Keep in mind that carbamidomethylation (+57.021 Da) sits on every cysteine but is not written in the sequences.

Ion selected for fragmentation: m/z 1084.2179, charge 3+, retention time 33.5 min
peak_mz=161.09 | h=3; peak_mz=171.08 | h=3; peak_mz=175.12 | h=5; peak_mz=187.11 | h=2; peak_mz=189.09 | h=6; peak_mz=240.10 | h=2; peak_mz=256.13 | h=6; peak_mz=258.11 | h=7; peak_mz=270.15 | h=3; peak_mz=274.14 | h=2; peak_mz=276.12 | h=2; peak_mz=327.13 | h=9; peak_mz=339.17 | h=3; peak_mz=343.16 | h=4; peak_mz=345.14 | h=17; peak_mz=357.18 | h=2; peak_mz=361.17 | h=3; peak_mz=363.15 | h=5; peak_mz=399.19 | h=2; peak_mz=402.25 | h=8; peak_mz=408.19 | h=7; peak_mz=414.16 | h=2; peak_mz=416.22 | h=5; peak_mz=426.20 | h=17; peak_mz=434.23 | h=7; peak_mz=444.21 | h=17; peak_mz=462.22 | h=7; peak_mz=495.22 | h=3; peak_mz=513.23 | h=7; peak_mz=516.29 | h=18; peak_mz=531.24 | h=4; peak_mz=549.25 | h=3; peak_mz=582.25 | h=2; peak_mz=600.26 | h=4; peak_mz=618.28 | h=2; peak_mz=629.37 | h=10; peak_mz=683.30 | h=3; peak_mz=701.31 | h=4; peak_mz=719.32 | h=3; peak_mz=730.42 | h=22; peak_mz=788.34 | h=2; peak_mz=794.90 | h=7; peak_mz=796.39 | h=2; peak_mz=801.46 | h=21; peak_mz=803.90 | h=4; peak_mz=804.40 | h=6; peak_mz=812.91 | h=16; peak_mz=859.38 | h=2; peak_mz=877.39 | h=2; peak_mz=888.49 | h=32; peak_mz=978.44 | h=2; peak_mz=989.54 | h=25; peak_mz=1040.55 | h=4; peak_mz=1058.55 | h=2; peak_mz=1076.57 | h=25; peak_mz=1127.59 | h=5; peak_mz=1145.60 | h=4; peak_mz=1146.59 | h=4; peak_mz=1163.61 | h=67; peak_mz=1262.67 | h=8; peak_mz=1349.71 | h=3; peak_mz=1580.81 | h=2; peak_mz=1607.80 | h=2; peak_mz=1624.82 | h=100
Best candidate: (ac)-SENDLVRSPKSAGSRTSSSVSSTSATINGGLR
Conf.: very likely
Modified residues: acetylation on the N-terminus; Molecular formula: C130H224N44O53; Error: +4.1 ppm; Explained intensity: 75%; Protein: Villin-like protein (VILL, O15195); Taxon: Homo sapiens
Ion assignments:
161.09	int. TS-CO
171.08	int. TS-H2O
175.12	y_1+
187.11	int. SV
189.09	int. TS
256.13	int. SSV-H2O
258.11	int. TSS-H2O
274.14	int. SSV
276.12	int. TSS
343.16	int. NDL
345.14	a_3+
361.17	int. SSSV
363.15	int. TSSS
402.25	y_4+
516.29	y_5+
629.37	y_6+
730.42	y_7+
801.46	y_8+
803.90	y_17-H2O++
804.40	y_17-NH3++
812.91	y_17++
888.49	y_9+
989.54	y_10+
1058.55	y_11-H2O+
1076.57	y_11+
1145.60	y_12-H2O+
1146.59	y_12-H2O+ M+1
1163.61	y_12+
1262.67	y_13+
1349.71	y_14+
1607.80	y_17-NH3+
1624.82	y_17+

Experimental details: Source organism: Homo sapiens. The data were collected using HCD fragmentation.